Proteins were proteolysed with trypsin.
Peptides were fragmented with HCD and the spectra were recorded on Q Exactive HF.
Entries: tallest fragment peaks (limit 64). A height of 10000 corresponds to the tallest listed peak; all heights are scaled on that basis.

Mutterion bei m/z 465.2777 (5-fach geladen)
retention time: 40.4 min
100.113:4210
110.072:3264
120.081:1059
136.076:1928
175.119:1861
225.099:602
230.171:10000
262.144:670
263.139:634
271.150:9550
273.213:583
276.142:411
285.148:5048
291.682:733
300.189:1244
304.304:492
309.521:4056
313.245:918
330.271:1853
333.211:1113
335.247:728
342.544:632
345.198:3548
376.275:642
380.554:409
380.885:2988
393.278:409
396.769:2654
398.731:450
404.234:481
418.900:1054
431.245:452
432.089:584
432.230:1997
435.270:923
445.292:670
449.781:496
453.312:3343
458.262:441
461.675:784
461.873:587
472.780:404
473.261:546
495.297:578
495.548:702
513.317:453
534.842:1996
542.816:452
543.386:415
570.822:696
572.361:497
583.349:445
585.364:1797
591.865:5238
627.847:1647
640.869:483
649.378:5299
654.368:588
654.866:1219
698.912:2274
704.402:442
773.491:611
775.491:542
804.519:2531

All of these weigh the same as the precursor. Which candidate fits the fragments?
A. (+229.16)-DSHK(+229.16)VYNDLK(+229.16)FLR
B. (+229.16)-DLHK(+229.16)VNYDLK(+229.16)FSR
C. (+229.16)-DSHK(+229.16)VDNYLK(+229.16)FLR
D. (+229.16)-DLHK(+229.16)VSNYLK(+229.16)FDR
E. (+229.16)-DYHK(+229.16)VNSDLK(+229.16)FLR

Chosen: C ((+229.16)-DSHK(+229.16)VDNYLK(+229.16)FLR). Tally of matched b and y ions: 14 for A, 3 for B, 19 for C, 2 for D and 6 for E.

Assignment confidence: firm
Assignments: 175.119: y1, 435.270: y3, 396.769: y4^2, 453.312: y5^2, 534.842: y6^2, 591.865: y7^2, 649.378: y8^2, 698.912: y9^2, 585.364: y10^3, 345.198: b1, 432.230: b2, 285.148: b3^2, 309.521: b4^3, 513.317: b5^2, 342.544: b5^3, 570.822: b6^2, 380.885: b6^3, 627.847: b7^2, 418.900: b7^3, 583.349: y7-17^2, 640.869: y8-17^2, 276.142: b3-18^2, 404.234: a2, 461.675: prec-18^5, 461.873: prec-17^5, 225.099: int SH, 572.361: int K(+229.16)VD, 110.072: imm. H, 120.081: imm. F, 136.076: imm. Y, 230.171: tag ion